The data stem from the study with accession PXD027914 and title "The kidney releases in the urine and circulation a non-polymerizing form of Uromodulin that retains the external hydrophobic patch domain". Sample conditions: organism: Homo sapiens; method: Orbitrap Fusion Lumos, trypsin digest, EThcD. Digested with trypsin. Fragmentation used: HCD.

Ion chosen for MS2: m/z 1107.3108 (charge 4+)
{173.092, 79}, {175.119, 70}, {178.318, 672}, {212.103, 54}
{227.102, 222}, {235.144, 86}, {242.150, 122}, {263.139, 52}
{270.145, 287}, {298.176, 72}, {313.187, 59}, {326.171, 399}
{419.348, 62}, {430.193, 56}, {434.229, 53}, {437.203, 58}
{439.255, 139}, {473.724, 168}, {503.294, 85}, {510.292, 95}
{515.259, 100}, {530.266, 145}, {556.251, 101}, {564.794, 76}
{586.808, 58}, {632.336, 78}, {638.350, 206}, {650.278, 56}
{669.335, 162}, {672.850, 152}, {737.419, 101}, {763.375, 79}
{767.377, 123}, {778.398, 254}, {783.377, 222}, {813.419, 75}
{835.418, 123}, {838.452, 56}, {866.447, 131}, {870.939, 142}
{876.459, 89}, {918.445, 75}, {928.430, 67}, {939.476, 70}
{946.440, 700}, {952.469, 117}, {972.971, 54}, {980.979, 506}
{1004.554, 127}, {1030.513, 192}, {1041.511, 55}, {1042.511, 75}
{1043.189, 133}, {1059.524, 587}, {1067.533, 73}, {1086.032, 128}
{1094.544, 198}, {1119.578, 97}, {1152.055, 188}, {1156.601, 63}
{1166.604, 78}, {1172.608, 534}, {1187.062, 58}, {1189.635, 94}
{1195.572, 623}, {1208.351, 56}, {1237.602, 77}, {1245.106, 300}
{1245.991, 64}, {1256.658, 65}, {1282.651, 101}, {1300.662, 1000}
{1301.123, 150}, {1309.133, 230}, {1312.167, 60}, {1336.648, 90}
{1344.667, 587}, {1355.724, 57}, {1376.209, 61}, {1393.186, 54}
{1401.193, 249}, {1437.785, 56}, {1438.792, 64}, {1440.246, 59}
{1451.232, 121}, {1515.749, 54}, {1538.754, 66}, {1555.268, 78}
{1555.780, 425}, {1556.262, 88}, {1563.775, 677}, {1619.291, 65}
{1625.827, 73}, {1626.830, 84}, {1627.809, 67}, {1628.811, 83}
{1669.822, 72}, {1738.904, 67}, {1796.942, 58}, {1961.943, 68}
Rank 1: EAHAFINYLLQPEVIAQVSDQVGYANPNPGADKLMEQSIR
Confidence in the match: confident
Molecular formula: C196H305N53O62S
Monoisotopic mass: 4425.2063 Da
Intensity explained: 71%
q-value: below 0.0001
Measured neutral mass: 4425.214 Da
Ion assignments: 175.119 y1, 503.294 y4, 632.336 y5, 763.375 y6, 876.459 y7, 1004.554 y8, 1119.578 y9, 672.850 y12(2+), 1555.780 y14, 778.398 y14(2+), 1669.822 y15, 835.418 y15(2+), 870.939 y16(2+), 952.469 y17(2+), 980.979 y18(2+), 1030.513 y19(2+), 1094.544 y20(2+), 1152.055 y21(2+), 1195.572 y22(2+), 1245.106 y23(2+), 1309.133 y24(2+), 1401.193 y26(2+), 1563.775 y29(2+), 1627.809 y30(2+), 556.251 b5, 669.335 b6, 783.377 b7, 946.440 b8, 473.724 b8(2+), 1059.524 b9, 530.266 b9(2+), 1172.608 b10, 586.808 b10(2+), 1300.662 b11, 1625.827 b14, 813.419 b14(2+), 1738.904 b15, 1538.754 y14-17, 1086.032 y20-17(2+), 1187.062 y22-17(2+), 1555.268 y29-17(2+), 1619.291 y30-17(2+), 928.430 b8-18, 1041.511 b9-18, 1282.651 b11-18, 173.092 a2, 918.445 a8, 212.103 NP internal, 227.102 PE internal, 242.150 LQ internal, 313.187 IAQ internal, 326.171 PEV internal, 430.193 QVSD internal, 439.255 PEVI internal, 510.292 PEVIA internal, 638.350 PEVIAQ internal, 1626.830 b14 13C